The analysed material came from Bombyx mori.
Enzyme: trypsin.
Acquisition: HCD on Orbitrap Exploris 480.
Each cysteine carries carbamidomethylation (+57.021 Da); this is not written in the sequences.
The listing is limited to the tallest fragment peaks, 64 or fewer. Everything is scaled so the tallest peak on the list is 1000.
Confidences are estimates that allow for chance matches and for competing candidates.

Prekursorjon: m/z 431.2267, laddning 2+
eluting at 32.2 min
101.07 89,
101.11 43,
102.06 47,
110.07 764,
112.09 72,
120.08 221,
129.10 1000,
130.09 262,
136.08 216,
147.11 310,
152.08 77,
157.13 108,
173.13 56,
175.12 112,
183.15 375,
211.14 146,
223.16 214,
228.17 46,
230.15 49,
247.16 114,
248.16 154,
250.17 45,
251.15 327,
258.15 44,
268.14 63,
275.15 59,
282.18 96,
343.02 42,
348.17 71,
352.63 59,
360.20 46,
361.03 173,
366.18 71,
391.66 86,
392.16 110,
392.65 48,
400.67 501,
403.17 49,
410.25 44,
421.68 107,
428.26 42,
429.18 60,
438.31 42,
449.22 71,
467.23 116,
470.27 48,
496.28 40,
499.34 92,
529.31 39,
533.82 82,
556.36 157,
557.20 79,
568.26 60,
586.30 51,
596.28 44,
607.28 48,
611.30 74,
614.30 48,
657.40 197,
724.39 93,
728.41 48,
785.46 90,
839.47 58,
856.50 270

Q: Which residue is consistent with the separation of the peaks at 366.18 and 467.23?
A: Taking the difference yields 101.05, in agreement with threonine (T), residue mass 101.05.

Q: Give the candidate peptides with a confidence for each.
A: HLDTFTK (almost certain)

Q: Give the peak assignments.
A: y1+ = 147.11 | y2+ = 248.16 | y4+ = 496.28 | y5+ = 611.30 | y6+ = 724.39 | b2+ = 251.15 | b3+ = 366.18 | b4+ = 467.23 | b5+ = 614.30 | y1-H2O+ = 129.10 | y1-NH3+ = 130.09 | y2-H2O+ = 230.15 | b3-H2O+ = 348.17 | b4-H2O+ = 449.22 | b5-H2O+ = 596.28 | a2+ = 223.16 | a5+ = 586.30 | imm(K) = 101.11 | imm(H) = 110.07 | imm(F) = 120.08